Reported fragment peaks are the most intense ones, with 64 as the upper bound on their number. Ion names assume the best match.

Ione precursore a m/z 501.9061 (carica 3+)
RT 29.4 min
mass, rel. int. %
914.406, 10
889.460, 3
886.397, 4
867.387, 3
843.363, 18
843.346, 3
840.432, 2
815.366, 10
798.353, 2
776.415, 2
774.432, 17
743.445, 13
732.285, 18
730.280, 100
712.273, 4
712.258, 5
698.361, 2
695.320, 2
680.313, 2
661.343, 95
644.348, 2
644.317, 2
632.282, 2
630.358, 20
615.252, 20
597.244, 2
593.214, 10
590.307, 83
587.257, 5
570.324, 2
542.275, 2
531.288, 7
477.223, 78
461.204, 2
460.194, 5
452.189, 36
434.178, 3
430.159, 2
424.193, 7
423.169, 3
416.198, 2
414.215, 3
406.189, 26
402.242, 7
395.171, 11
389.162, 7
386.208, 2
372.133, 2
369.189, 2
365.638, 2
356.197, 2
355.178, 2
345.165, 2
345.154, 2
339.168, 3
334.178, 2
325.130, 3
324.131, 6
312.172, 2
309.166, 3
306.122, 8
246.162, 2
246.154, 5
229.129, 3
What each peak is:
mz,ion
246.154,y2
406.189,y3
477.223,y4
590.307,y5
661.343,y6
774.432,y7
889.460,y8
324.131,b3
395.171,b4
452.189,b5
615.252,b6
730.280,b7
365.638,b7++
843.363,b8
914.406,b9
229.129,y2-NH3
389.162,y3-NH3
460.194,y4-NH3
644.317,y6-NH3
306.122,b3-H2O
434.178,b5-H2O
597.244,b6-H2O
712.273,b7-H2O
424.193,a5
587.257,a6
815.366,a8
416.198,int ALAC(cam)
Proposed sequence: HADAGYDIALAC(cam)AR
Probability: 0.99
Other contenders: none found
Modifications: carbamidomethylation on C12
Formula: C63H98N20O21S
Intensity explained: 80%
Backbone bonds with an ion: 10 of 13
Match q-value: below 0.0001
Protein match: Urocanate hydratase (hutU, B8H2R9)
Residues: 531-544

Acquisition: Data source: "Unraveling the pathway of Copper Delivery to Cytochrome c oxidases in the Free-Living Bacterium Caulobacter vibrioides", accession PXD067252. This one is from Caulobacter vibrioides NA1000. Recorded for this sample: strain: NA1000; material: whole cells. Proteins were subjected to digestion with trypsin. Analysis was carried out on timsTOF Pro.